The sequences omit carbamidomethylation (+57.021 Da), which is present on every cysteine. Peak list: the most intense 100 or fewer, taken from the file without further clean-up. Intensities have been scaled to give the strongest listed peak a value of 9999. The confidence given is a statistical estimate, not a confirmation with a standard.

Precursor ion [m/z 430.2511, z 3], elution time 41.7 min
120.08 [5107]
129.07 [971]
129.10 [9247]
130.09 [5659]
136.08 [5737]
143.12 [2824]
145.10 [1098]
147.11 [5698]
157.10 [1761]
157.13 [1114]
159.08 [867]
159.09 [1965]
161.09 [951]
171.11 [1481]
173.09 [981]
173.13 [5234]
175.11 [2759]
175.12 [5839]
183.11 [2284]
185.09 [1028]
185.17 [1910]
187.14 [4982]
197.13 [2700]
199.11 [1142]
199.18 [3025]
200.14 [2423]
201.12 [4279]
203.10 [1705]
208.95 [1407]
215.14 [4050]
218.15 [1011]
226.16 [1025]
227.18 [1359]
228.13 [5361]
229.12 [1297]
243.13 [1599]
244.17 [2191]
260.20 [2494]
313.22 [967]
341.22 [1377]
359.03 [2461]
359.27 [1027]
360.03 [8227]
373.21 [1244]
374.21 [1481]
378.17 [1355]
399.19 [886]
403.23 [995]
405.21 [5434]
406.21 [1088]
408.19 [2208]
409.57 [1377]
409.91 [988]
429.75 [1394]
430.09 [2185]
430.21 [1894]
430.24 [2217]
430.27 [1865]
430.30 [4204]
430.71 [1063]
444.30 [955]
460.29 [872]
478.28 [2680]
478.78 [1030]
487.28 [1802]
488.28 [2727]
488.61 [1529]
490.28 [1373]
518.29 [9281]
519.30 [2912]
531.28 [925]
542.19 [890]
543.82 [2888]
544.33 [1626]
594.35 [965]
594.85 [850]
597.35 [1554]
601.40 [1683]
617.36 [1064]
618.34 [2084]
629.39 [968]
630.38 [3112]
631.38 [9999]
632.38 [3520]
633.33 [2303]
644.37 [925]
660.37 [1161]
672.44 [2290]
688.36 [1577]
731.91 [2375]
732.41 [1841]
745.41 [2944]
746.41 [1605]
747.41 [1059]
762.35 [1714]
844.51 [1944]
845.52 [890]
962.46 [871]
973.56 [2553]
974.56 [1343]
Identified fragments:
147.11,y1 +K
260.20,y2 +L
359.27,y3 +V
844.51,y7
973.56,y8 +E
487.28,y8^2+
543.82,y9^2+ +I
594.35,y10^2+ +T
203.10,b2 +TT
129.10,y1-H2O
130.09,y1-NH3
478.28,y8-H2O^2+
185.09,b2-H2O
175.11,a2
478.78,y8-H2O^2+ 13C
544.33,y9^2+ 13C
594.85,y10^2+ 13C
845.52,y7 13C
974.56,y8 13C
Top candidate: TTIEEDKIVLK
Conf.: 99%
Lower-ranked matches: n/a
Chemical formula: C57H101N13O20; Precursor error: +2.2 ppm; Share of listed intensity explained: 20%; Source protein: protein-histidine N-methyltransferase (Setd3, G3HIW3); Organism: Cricetulus griseus; Residues the ladder does not order: E5-I8

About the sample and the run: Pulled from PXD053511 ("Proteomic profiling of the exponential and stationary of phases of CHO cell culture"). The sample was taken from Cricetulus griseus. Recorded for this sample: strain: CHO-K1GS (non-antibody producing); material: cell pellet; medium: CD FortiCHO with 4 mM L-glutamine; treatment: cycloheximide before harvest; dose: 100 µg/ml for 5 min; time: 96 h (exponential phase). The proteins were cleaved with trypsin. Setup: Orbitrap Eclipse, HCD.